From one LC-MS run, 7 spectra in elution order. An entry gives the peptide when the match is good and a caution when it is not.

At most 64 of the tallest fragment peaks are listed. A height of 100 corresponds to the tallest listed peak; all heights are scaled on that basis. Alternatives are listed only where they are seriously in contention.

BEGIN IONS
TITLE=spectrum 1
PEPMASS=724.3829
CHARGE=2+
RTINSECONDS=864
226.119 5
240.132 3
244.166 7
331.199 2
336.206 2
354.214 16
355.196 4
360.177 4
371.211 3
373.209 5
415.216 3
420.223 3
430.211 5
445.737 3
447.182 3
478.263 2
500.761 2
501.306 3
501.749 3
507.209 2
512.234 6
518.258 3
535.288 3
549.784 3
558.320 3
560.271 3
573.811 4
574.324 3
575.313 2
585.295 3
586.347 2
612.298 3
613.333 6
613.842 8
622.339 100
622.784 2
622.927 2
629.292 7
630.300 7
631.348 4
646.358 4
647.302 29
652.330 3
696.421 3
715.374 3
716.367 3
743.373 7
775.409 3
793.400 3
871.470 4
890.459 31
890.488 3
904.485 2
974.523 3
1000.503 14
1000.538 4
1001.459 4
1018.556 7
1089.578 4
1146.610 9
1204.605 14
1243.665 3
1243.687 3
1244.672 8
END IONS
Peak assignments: none made
Candidate sequences: no confident match

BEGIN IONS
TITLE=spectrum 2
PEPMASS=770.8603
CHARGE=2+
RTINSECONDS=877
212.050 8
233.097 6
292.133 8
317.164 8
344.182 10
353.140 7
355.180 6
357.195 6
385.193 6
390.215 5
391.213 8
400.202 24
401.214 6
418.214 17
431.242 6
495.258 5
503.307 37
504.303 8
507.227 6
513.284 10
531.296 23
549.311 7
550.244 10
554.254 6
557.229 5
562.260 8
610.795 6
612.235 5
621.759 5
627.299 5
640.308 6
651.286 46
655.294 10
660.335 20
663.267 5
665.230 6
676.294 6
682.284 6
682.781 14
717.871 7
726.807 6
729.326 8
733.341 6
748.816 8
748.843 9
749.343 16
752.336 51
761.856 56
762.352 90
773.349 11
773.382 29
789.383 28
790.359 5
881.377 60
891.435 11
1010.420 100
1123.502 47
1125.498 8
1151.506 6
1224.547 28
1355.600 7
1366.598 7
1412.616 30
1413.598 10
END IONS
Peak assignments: 233.097 -> int MT; 317.164 -> b3; 344.182 -> int TLE; 390.215 -> y3; 400.202 -> b4-H2O; 418.214 -> b4; 513.284 -> b5-H2O; 531.296 -> b5; 562.260 -> y9²⁺; 651.286 -> y5; 660.335 -> b6; 752.336 -> y6; 761.856 -> precursor-H2O²⁺; 762.352 -> precursor-NH3²⁺; 789.383 -> b7; 881.377 -> y7; 1010.420 -> y8; 1123.502 -> y9; 1151.506 -> b10; 1224.547 -> y10; 1355.600 -> y11; 1366.598 -> b12; 1412.616 -> y12
Candidate sequences:
1. KGMTLEETSC[Propionamide]SQR [75%]

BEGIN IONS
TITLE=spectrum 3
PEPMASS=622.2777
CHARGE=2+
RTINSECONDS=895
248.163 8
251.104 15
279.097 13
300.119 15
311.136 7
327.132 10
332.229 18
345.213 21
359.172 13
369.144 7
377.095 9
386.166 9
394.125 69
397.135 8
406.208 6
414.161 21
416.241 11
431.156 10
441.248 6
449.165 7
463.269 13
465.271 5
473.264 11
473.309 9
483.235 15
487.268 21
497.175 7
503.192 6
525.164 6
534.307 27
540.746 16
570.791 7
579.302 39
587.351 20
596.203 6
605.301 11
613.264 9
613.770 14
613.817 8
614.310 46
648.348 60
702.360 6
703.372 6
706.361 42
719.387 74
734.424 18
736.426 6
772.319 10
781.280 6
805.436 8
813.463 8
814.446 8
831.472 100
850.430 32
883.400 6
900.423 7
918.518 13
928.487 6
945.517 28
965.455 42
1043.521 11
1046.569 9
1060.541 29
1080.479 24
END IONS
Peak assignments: 251.104 -> a2; 279.097 -> b2; 332.229 -> y2; 394.125 -> b3; 463.269 -> y3; 483.235 -> y8²⁺; 525.164 -> b4; 534.307 -> y4; 540.746 -> y9²⁺; 596.203 -> b5; 648.348 -> y5; 702.360 -> y6-NH3; 719.387 -> y6; 781.280 -> b7; 850.430 -> y7; 965.455 -> y8; 1080.479 -> y9
Candidate sequences:
1. YDDMANAMK[Carbamidomethyl]K [70%]
2. YDDMANAMKK[Carbamidomethyl] [5%]

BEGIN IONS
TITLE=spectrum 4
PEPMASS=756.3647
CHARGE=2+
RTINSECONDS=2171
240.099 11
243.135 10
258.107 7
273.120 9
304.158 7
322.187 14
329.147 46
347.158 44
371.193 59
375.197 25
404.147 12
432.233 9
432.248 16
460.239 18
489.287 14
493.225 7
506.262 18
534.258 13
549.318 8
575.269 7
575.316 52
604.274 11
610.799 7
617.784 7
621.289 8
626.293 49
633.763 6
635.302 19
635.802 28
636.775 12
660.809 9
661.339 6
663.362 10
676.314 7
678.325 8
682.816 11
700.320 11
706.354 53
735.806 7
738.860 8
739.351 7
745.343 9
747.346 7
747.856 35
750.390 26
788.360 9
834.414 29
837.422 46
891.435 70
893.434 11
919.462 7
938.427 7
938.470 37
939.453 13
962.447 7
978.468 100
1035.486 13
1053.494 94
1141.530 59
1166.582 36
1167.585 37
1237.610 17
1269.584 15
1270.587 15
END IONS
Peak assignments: 243.135 -> b2; 273.120 -> int SGQ; 371.193 -> b3; 375.197 -> y3; 506.262 -> a4; 534.258 -> b4; 575.316 -> y5; 621.289 -> b5; 626.293 -> y11-H2O²⁺; 635.302 -> y11²⁺; 635.802 -> y11²⁺ iso1; 706.354 -> y6; 747.856 -> precursor-NH3²⁺; 788.360 -> b7-H2O; 834.414 -> y7; 891.435 -> y8; 978.468 -> y9; 1141.530 -> y10; 1269.584 -> y11; 1270.587 -> y11 iso1
Candidate sequences:
1. VE[Methyl]QYSGQMSIGE[Methyl]R [80%]
2. VE[Methyl]QYSGQMSIGER[Methyl] [5%]

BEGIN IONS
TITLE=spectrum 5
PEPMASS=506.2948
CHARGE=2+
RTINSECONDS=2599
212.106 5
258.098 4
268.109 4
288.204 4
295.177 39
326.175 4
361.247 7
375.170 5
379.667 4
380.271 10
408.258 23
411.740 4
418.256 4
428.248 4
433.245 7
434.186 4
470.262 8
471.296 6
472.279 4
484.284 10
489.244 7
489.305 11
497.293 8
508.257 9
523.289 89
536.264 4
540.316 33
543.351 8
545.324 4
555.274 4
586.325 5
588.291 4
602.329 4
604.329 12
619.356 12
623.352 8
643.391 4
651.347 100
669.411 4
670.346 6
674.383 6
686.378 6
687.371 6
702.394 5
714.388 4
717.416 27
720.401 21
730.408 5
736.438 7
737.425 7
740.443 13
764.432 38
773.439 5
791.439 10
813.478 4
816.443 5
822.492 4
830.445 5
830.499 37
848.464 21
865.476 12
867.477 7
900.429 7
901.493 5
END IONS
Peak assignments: none made
Candidate sequences: no reliable match

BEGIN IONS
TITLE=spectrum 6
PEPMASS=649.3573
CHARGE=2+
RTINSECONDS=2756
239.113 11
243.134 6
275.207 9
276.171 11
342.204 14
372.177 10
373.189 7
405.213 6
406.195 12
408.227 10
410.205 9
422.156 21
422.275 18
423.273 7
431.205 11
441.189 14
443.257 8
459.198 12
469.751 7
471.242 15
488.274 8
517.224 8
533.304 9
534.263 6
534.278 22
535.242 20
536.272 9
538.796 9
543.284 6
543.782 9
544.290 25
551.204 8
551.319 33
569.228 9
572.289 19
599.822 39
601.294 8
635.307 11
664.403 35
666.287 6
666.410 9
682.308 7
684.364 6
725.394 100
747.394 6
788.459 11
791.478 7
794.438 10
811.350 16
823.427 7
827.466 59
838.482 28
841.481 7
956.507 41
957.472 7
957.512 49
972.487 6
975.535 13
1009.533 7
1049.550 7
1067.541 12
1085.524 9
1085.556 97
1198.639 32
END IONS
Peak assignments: none made
Candidate sequences: unassigned

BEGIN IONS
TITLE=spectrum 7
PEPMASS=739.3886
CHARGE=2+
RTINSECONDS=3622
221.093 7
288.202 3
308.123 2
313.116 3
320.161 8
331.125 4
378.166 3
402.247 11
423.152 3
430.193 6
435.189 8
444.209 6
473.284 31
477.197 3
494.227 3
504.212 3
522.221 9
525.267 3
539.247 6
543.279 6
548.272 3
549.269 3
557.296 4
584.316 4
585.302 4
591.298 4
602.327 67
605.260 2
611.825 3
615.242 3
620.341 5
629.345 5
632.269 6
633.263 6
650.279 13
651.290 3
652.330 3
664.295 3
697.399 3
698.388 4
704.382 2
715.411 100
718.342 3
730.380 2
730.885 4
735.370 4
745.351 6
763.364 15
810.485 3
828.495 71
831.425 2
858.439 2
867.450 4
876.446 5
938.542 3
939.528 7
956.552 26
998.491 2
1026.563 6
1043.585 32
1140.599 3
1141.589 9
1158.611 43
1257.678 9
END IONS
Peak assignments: none made
Candidate sequences: not identified

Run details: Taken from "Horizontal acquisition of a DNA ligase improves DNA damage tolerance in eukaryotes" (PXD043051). Organism(s): Adineta vaga. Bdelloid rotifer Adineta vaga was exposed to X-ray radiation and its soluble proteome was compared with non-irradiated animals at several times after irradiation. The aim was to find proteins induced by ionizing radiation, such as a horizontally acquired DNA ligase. Sample conditions: material: whole animal soluble protein extract. Proteins were cut into peptides with trypsin. The mass spectrometer was timsTOF Pro.